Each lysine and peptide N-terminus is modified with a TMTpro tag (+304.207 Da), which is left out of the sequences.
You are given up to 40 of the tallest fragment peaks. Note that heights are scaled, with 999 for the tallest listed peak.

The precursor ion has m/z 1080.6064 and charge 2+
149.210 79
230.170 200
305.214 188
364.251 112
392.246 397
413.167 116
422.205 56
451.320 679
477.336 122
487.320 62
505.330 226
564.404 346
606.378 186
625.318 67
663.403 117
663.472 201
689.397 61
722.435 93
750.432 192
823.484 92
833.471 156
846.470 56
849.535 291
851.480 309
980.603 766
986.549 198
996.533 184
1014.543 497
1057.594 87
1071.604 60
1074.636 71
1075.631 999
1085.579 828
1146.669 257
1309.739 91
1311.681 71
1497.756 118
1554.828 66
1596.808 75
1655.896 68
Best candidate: SITGSTYAPEGEVLK
Estimated confidence: very high
Chemical formula: C84[13C]14H160N18[15N]4O31
Theoretical neutral mass: 2159.1971 Da
Matched intensity: 82%
Protein's organism: Mus musculus
Precursor neutral mass: 2159.198 Da
What each peak is:
y7	1075.631
b8	1085.579
y1	451.320
b7	1014.543
b1	392.246
y2	564.404
b6	851.480
y5	849.535
y8	1146.669
b2	505.330
y3	663.472
a7	986.549
b5	750.432
intact tag	305.214
b3	606.378
b7-H2O	996.533
b6-H2O	833.471
a2	477.336
b4	663.403
internal-PEGE	413.167
a1	364.251
a5	722.435
a6	823.484
y9	1309.739
b13	1596.808
b10	1311.681
internal-PEGEVL	625.318
y12	1554.828
b2-H2O	487.320
p-H2O++	1071.604

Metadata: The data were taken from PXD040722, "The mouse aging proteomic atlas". Sample: Mus musculus. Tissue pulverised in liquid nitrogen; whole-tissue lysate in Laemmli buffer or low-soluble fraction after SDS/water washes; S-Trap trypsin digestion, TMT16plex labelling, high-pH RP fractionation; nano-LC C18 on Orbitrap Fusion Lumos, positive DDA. Sample conditions: strain: C57BL/6J; genotype: wild type; mixed in run: ages 6, 15, 24 and 30 months. The peptides result from digestion with trypsin. Measured on Orbitrap Fusion Lumos.